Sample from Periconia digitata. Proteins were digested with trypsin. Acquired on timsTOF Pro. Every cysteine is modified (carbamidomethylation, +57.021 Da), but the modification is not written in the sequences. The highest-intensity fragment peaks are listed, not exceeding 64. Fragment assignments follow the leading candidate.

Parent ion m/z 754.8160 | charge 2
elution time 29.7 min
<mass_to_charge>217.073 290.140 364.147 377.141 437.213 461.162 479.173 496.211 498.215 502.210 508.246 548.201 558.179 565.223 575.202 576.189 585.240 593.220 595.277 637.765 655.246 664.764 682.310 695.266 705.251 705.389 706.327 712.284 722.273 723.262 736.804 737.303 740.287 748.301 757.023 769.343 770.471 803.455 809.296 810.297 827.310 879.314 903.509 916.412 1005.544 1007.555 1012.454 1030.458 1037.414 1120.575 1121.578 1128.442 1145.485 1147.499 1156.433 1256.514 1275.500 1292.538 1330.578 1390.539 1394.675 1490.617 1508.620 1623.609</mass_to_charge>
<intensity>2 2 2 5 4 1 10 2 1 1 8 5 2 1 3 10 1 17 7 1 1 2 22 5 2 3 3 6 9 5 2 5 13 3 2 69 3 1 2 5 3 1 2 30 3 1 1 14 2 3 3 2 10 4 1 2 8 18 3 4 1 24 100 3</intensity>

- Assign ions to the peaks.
  290.140 -> y2, 364.147 -> b3, 377.141 -> int. FDN, 437.213 -> y3, 461.162 -> b4-H2O, 479.173 -> b4, 508.246 -> y4, 565.223 -> a5, 575.202 -> b5-H2O, 576.189 -> b5-NH3, 593.220 -> b5, 595.277 -> y5, 637.765 -> y11-H2O++, 682.310 -> y6, 712.284 -> a6, 722.273 -> b6-H2O, 723.262 -> b6-NH3, 740.287 -> b6, 769.343 -> y7, 809.296 -> b7-H2O, 810.297 -> b7-NH3, 827.310 -> b7, 916.412 -> y8, 1012.454 -> y9-H2O, 1030.458 -> y9, 1128.442 -> y10-NH3, 1145.485 -> y10, 1275.500 -> y11-NH3, 1292.538 -> y11, 1390.539 -> y12-NH3, 1508.620 -> precursor

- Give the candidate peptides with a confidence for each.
  - TDFDNFSSSAFDR (prob. 99%)

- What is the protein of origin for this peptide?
  Uncharacterized protein (PDIGIT_LOCUS6694, A0A9W4UCF4), residues 894 to 906.

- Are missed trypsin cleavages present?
  Zero missed sites.